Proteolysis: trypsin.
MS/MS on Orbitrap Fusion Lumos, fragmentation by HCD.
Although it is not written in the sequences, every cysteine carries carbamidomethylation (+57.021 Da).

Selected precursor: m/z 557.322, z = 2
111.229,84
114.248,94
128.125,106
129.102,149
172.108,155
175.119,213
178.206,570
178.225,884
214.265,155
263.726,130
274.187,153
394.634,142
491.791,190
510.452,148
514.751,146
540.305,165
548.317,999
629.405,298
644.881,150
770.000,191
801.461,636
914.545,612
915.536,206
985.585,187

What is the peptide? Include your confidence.
QALGDK[GG]IVR
P(correct): 99%

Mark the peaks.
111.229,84 unknown
114.248,94 unknown
128.125,106 unknown
129.102,149 unknown
172.108,155 a2
175.119,213 y1
178.206,570 unknown
178.225,884 unknown
214.265,155 unknown
263.726,130 unknown
274.187,153 y2
394.634,142 unknown
491.791,190 unknown
510.452,148 unknown
514.751,146 unknown
540.305,165 unknown
548.317,999 p-H2O++
629.405,298 y4
644.881,150 unknown
770.000,191 unknown
801.461,636 y6
914.545,612 y7
915.536,206 unknown
985.585,187 y8

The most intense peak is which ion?
The ion at m/z 548.317 is p-H2O++, corresponding to the whole peptide after loss of water.

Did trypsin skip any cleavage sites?
None present.

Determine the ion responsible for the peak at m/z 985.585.
m/z 985.585 is due to y8, that is, the last 8 residues (ALGDKIVR), charge 1+.